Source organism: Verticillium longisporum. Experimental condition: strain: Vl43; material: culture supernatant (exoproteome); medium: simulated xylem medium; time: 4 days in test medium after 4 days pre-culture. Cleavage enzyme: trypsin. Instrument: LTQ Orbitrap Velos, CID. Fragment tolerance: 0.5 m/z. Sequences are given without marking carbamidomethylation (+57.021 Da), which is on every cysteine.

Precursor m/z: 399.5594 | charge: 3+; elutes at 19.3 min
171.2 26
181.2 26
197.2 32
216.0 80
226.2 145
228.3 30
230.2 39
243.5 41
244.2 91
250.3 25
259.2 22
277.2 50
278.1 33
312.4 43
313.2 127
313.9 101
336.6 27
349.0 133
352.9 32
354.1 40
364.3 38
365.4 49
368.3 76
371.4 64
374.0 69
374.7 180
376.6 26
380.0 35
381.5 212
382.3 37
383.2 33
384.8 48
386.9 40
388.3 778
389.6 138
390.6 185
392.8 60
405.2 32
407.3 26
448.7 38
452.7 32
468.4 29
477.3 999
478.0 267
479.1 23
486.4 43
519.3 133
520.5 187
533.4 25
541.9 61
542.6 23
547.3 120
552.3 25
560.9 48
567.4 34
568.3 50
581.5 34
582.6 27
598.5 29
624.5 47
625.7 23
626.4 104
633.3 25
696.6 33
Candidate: NEGSLPLNKPK
Probability correct: 0.99
Calculated monoisotopic mass: 1195.6561 Da; Precursor mass error: +0.2 ppm; Matched intensity: 40%; Cleavages seen: 3 of 10; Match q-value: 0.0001; Order not shown by the fragments: N1-S4, P6-L7, N8-K11
Peak identities: y4 = 486.4 | y6 +PL = 696.6 | y6++ = 349.0 | b4 = 388.3 | a2 = 216.0 | y2-H2O or b2-H2O = 226.2 | y2 or b2 = 244.2 | y9++ or b9++ = 477.3